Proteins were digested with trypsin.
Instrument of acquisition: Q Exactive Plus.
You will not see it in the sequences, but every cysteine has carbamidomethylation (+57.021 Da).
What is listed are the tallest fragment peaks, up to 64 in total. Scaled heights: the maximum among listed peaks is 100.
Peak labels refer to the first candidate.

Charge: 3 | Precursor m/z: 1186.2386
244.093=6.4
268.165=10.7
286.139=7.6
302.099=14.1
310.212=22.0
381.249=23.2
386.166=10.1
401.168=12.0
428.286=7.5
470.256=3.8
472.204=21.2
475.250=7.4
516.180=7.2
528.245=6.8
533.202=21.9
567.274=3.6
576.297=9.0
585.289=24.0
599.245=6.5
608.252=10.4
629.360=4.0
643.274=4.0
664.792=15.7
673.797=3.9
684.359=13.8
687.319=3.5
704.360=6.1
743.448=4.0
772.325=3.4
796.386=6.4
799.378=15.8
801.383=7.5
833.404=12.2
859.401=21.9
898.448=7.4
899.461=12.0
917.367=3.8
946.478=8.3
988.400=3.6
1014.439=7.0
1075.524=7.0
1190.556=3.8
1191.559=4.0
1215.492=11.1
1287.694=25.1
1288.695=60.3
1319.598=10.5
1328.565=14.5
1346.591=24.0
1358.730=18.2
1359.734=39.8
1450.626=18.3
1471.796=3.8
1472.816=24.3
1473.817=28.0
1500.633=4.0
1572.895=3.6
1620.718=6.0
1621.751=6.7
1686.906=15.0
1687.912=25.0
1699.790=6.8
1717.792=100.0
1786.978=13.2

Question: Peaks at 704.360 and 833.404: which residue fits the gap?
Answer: Observed difference: 129.044. Matching residue: glutamate (E). Residue mass: 129.043.

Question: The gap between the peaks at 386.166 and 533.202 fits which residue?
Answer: Measured gap 147.036 versus residue mass 147.035: a match to methionine (M) with oxidation.

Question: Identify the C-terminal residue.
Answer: Lysine, i.e. K.

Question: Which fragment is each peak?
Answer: 475.250 = y_5, 576.297 = y_6, 704.360 = y_7, 833.404 = y_8, 946.478 = y_9, 1075.524 = y_10, 1190.556 = y_11, 1319.598 = y_12, 1450.626 = y_13, 1620.718 = y_15, 1717.792 = y_16, 859.401 = y_16(2+), 244.093 = b_2, 386.166 = b_4, 533.202 = b_5, 917.367 = b_9, 988.400 = b_10, 1346.591 = b_14, 687.319 = y_7-NH3, 1699.790 = y_16-H2O, 516.180 = b_5-NH3, 1215.492 = b_13-H2O, 1328.565 = b_14-H2O, 268.165 = internal IPG, 310.212 = internal LPV, 381.249 = internal PVIA, 528.245 = internal PGIME, 643.274 = internal PGIMED, 1191.559 = y_11 M+1

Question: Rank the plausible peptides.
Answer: NEAAM(ox)PTADAGSTLPVIAIPGIMEDELEQTGAEAK
Certainty: 99%
Likely also present: DDAVALVDVIAPSDFVLNSPIAK, charge 2, m/z 1185.13; its peaks: 302.099 = b_3, 401.168 = b_4, 428.286 = y_4, 472.204 = b_5, 585.289 = b_6, 629.360 = y_6, 684.359 = b_7, 799.378 = b_8, 898.448 = b_9, 1287.694 = y_12, 1358.730 = y_13